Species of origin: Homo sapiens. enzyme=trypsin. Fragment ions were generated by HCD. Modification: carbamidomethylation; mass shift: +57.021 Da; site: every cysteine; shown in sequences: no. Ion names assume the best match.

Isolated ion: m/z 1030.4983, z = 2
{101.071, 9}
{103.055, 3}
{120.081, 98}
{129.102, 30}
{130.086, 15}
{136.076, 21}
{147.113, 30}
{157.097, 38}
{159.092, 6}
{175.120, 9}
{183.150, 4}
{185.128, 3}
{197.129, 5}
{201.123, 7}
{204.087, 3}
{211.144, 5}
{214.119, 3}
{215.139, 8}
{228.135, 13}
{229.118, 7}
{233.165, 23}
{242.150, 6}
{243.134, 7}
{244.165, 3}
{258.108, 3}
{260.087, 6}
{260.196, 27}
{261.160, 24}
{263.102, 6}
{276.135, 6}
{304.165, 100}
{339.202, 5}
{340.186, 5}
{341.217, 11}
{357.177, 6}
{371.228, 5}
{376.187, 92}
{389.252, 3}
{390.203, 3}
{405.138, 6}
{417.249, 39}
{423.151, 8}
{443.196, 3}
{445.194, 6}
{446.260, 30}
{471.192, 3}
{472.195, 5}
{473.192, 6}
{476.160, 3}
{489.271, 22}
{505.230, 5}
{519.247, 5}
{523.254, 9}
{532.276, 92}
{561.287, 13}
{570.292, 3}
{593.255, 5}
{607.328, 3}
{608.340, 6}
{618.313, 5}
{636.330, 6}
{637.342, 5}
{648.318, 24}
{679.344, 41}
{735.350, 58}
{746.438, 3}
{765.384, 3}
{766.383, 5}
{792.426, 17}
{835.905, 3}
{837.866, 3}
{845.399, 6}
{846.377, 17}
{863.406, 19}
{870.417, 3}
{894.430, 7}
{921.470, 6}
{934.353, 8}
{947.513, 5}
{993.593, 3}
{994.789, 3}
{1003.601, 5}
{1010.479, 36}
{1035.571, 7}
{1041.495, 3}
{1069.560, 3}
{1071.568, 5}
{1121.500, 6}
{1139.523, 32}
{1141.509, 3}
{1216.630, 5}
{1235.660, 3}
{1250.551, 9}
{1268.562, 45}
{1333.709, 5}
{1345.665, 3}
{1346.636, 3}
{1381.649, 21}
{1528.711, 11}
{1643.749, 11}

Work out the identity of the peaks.
ion	m/z
y1 +K	147.113
y2 +I	260.196
y4 +GE	446.260
y5 +D	561.287
y6 +S	648.318
y7 +S	735.350
y8 +Q	863.406
y9 +F	1010.479
y10 +E	1139.523
y11 +E	1268.562
y12 +L	1381.649
y13 +F	1528.711
y14 +D	1643.749
b1 +[Carbamyl]-L	157.097
b2 +F	304.165
b3 +L	417.249
b4 +D	532.276
b5 +F	679.344
b6 +L	792.426
b7 +E	921.470
y1-NH3	130.086
y3-H2O	371.228
y8-H2O	845.399
y8-NH3	846.377
y10-H2O	1121.500
y11-H2O	1250.551
a1	129.102
a3	389.252
internal LD-CO	201.123
internal LE-CO	215.139
internal LD	229.118
internal FL-CO	233.165
internal LE	243.134
internal SDG	260.087
internal FL	261.160
internal DF	263.102
internal FQ	276.135
internal FLD	376.187
internal FLE	390.203
internal LDFL	489.271
internal DFLE	505.230
internal FLEE	519.247
internal FLDF	523.254
immonium Q	101.071
immonium F	120.081

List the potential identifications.
[Carbamyl]-LFLDFLEEFQSSDGEIK
Confidence: near certain

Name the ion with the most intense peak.
For m/z 304.165, the assignment is b2: the first 2 residues (LF), charge 1+.

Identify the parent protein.
DNA replication licensing factor MCM6 (MCM6, Q14566), residues 29 to 45.